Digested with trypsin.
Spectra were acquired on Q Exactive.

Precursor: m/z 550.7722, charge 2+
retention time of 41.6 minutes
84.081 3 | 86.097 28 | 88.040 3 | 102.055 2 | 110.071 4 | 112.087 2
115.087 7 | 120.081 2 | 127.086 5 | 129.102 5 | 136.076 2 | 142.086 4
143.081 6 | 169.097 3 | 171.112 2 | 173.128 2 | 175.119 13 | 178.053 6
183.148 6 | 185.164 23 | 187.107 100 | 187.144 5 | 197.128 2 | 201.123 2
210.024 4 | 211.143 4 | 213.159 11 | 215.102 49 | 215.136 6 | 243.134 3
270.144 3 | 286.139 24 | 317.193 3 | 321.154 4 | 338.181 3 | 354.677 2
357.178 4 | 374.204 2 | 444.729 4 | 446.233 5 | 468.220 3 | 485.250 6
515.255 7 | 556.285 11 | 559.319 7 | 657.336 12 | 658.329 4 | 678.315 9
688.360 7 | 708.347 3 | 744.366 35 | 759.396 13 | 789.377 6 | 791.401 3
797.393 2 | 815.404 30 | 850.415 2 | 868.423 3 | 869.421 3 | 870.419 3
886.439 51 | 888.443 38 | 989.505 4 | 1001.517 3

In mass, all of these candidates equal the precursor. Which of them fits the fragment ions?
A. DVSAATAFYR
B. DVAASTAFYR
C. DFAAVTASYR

B, DVAASTAFYR. The matched b and y ions number 7 for A, 11 for B and 2 for C.

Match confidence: firm, 99%
Ions assigned: 88.040 is a1, 112.087 is imm R-NH3, 115.087 is internal AA-CO, 120.081 is imm F, 136.076 is imm Y, 143.081 is internal AA, 171.112 is internal VA, 175.119 is y1, 187.107 is a2, 215.102 is b2, 286.139 is b3, 321.154 is y2-NH3, 338.181 is y2, 357.178 is b4, 468.220 is y3-NH3, 485.250 is y3, 556.285 is y4, 657.336 is y5, 744.366 is y6, 797.393 is y7-H2O, 815.404 is y7, 868.423 is y8-H2O, 869.421 is y8-NH3, 870.419 is y8-NH3 iso1, 886.439 is y8
Looks chimeric with: VLEAEIEAAR, charge 2, m/z 550.80; its peaks: 213.159 is b2, 317.193 is y3, 446.233 is y4, 559.319 is y5, 688.360 is y6, 759.396 is y7, 888.443 is y8